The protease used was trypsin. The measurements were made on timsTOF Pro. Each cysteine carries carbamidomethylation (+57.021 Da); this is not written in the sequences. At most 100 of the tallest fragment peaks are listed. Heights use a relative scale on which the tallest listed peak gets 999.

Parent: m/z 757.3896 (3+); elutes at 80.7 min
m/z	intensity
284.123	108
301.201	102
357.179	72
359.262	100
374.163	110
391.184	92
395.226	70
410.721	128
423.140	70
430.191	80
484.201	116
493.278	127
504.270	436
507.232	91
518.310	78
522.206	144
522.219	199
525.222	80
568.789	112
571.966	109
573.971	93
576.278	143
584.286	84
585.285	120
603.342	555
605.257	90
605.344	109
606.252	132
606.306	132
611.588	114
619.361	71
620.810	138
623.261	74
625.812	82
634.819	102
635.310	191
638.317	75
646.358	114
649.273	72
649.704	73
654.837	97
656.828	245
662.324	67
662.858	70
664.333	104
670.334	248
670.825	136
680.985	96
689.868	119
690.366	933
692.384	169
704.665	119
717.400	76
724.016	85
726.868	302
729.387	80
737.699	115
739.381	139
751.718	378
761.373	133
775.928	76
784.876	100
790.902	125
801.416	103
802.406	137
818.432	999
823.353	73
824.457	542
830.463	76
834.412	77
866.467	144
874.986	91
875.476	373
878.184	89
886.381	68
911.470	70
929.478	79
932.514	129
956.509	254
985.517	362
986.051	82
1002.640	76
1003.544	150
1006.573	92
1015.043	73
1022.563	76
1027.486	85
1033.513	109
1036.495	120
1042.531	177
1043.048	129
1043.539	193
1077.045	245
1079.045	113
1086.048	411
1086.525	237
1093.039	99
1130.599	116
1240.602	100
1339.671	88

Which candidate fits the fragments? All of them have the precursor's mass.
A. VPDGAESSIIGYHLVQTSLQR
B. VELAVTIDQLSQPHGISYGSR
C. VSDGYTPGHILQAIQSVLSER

Answer: C (VSDGYTPGHILQAIQSVLSER). Tally of matched b and y ions: 1 for A, 3 for B and 20 for C.

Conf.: high
Ion assignments: b3-H2O at 284.123, y3-NH3 at 374.163, y3 at 391.184, y9-NH3^2 at 493.278, y4 at 504.270, b5 at 522.219, y5 at 603.342, b6-H2O at 605.257, b6 at 623.261, b12-H2O^2 at 625.812, b12^2 at 634.819, int. PGHILQ at 646.358, b13^2 at 670.334, y6 at 690.366, b14^2 at 726.868, prec-NH3^3 at 751.718, y14^2 at 775.928, b15^2 at 790.902, y7-NH3 at 801.416, y7 at 818.432, y15^2 at 824.457, b16^2 at 834.412, y16-NH3^2 at 866.467, y16^2 at 874.986, y17^2 at 956.509, y9-NH3 at 985.517, b10 at 1027.486, y19-H2O^2 at 1033.513, y19^2 at 1042.531, y20-H2O^2 at 1077.045, y20^2 at 1086.048, y10 at 1130.599, b13 at 1339.671